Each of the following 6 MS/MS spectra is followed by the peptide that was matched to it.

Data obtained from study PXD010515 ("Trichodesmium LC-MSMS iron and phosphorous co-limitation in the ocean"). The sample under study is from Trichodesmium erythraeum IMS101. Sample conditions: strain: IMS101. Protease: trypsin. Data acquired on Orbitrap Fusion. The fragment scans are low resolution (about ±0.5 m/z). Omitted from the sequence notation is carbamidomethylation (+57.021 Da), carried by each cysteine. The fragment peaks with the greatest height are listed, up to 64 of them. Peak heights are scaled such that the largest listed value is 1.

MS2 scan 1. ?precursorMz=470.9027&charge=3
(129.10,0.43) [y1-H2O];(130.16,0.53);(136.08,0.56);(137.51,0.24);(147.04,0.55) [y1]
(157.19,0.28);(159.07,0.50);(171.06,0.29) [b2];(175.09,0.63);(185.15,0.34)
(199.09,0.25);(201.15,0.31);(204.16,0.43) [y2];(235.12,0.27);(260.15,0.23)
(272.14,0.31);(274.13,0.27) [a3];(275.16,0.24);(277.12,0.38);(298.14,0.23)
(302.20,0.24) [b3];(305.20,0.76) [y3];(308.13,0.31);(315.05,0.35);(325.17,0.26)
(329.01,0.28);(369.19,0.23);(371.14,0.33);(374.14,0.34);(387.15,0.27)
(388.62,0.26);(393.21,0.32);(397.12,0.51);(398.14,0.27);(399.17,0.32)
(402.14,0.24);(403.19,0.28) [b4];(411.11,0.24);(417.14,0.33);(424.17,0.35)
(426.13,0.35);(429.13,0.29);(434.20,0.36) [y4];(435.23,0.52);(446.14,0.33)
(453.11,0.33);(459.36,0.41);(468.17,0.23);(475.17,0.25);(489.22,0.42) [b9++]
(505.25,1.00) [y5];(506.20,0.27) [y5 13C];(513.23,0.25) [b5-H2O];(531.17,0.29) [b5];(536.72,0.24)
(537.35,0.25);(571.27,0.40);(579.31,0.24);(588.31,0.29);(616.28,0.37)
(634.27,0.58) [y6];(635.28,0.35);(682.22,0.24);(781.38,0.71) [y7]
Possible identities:
1. LGMTQVFEAETGK | near certain, 99%

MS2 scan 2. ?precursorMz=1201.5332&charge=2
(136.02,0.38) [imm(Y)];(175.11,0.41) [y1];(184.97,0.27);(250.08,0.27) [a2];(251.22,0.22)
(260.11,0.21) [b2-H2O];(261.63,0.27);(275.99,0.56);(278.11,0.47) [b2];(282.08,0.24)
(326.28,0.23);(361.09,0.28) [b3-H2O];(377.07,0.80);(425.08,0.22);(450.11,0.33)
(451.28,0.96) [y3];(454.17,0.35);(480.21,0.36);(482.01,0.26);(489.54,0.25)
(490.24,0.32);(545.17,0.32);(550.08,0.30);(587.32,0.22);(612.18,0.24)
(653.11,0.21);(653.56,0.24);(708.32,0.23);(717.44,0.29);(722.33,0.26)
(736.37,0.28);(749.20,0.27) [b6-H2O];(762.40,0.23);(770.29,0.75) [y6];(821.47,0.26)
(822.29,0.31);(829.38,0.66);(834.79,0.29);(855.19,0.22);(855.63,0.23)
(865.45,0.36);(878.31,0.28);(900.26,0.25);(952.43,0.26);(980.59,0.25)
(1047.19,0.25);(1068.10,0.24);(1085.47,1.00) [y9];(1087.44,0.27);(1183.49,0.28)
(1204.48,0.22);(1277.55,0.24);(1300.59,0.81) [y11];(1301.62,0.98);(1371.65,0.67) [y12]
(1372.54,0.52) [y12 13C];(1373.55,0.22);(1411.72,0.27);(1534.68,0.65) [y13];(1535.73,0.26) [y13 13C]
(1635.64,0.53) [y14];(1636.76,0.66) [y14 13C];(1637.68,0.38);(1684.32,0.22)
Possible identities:
1. NYTCDITYATNSEVGFDYLR | very likely, 90%

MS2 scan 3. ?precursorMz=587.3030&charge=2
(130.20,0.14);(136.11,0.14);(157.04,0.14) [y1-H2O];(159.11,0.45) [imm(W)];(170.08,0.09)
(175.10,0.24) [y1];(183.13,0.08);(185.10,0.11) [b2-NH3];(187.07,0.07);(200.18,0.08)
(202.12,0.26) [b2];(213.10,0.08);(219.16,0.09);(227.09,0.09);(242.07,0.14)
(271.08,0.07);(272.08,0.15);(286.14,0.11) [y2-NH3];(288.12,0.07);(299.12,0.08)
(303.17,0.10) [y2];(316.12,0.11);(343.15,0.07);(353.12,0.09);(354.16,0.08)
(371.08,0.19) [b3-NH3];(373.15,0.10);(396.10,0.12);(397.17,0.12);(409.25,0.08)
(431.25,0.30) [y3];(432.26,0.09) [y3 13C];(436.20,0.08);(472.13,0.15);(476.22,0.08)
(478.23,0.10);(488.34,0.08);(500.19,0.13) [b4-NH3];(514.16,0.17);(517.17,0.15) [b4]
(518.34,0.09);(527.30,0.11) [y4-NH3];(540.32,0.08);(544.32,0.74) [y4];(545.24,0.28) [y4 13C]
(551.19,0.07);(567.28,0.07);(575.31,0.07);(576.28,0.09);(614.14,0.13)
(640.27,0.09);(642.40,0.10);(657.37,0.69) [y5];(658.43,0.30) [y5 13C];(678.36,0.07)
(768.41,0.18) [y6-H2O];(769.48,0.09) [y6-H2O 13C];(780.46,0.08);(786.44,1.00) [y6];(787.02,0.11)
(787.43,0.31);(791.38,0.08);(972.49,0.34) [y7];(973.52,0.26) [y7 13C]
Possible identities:
1. SNWEILQQR | near certain, 99%

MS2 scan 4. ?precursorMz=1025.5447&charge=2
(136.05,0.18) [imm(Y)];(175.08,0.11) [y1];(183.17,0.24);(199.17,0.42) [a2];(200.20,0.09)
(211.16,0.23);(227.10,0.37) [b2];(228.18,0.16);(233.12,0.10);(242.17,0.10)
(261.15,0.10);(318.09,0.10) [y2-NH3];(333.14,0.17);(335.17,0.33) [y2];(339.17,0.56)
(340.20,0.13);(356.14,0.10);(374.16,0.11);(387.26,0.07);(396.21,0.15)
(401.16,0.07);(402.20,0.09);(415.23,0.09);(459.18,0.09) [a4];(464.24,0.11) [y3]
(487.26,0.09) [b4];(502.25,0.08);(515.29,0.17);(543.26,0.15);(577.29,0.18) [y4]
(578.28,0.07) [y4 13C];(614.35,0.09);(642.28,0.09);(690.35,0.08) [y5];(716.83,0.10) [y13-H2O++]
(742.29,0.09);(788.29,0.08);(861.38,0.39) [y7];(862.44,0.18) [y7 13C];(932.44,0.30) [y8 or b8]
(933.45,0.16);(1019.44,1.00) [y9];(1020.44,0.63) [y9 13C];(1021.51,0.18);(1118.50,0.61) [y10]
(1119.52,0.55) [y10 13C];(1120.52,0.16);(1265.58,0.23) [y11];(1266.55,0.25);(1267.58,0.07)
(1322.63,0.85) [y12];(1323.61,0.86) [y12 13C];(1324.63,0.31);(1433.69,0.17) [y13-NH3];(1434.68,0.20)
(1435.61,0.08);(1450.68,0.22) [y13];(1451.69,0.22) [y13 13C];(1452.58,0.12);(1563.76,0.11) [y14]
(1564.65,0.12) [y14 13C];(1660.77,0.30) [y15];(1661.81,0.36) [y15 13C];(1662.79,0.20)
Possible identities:
1. IIYPLQGFVSAGNLLECR | near certain, 99%

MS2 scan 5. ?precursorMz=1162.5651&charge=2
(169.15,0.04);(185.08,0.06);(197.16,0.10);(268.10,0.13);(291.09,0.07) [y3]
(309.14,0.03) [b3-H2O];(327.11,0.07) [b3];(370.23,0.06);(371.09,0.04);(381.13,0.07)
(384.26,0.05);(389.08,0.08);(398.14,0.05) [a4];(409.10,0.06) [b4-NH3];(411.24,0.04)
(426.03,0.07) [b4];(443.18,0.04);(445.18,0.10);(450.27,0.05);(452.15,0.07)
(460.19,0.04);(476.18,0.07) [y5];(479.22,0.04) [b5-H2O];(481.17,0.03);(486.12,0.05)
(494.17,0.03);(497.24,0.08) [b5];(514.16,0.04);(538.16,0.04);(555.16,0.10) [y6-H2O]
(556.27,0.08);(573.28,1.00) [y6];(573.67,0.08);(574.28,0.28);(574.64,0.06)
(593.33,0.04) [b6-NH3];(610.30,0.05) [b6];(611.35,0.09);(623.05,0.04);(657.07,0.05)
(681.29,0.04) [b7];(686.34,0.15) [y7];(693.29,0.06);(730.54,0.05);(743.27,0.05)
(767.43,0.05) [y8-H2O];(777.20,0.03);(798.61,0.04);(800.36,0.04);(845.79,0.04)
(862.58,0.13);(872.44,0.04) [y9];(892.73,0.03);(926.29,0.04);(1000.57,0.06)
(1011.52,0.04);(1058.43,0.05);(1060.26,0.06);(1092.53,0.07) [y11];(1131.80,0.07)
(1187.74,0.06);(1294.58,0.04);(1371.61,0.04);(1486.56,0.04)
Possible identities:
1. NDPVALACLDYGYSVIPGQSGK | near certain, 99%

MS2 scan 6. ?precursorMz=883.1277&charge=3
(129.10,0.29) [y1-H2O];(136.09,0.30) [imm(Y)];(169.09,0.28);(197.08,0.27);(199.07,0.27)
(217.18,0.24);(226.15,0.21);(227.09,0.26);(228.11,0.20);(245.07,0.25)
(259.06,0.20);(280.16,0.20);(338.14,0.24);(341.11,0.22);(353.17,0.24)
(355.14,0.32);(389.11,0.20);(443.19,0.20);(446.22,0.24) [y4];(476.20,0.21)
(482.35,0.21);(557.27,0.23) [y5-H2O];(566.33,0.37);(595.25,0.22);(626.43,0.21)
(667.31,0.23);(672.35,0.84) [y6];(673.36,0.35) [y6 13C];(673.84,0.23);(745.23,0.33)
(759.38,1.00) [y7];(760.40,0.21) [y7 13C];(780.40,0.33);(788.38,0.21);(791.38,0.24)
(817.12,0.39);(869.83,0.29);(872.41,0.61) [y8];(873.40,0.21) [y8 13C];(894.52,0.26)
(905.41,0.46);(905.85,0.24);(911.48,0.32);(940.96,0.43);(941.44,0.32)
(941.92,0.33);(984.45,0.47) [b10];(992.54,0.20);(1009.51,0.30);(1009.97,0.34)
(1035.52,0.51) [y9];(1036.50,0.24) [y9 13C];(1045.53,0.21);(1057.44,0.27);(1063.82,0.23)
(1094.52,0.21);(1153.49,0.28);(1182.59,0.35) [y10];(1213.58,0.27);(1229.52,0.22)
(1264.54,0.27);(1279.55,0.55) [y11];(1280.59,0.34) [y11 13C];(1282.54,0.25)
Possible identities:
1. GLGAPQYSPIPVTSPFYLSPEEGLK | very likely, 90%